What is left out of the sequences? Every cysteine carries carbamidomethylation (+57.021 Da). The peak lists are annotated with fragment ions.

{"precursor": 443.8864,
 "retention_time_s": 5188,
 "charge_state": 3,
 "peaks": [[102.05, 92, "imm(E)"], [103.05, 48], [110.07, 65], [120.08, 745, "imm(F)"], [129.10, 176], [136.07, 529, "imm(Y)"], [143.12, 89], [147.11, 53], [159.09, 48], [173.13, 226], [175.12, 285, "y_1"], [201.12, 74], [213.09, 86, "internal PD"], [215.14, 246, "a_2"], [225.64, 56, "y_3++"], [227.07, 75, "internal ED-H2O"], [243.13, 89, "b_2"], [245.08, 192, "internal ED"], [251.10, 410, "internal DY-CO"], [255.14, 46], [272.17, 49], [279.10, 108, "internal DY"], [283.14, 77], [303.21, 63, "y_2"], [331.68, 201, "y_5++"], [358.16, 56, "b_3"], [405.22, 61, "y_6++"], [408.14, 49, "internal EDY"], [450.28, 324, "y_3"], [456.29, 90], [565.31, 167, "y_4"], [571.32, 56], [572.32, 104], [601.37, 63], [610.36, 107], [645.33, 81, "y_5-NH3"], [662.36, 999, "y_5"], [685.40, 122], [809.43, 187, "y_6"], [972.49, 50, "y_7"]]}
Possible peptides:
- LEDYFPDFKR, 99%
Modifications: none; Mass error: -2.1 ppm; Intensity explained: 78%; Cleavages seen: 8 of 9; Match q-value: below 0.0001; Protein: Guanine nucleotide-binding protein G(s) subunit alpha (MEDL_2858, A0A8S3PW16); Location: 88-97; Taxon: Mytilus edulis; Neutral mass: 1328.637 Da; Stretches of unproven order: L1-E2

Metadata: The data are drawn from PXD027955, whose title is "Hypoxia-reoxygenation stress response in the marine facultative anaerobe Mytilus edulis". Sample origin: Mytilus edulis. Sample details: material: digestive gland mitochondria; extract: phosphoprotein enrichment; treatment: hypoxia-reoxygenation (10 min anoxia, 15 min reoxygenation). Digest: trypsin. Measured on Q Exactive.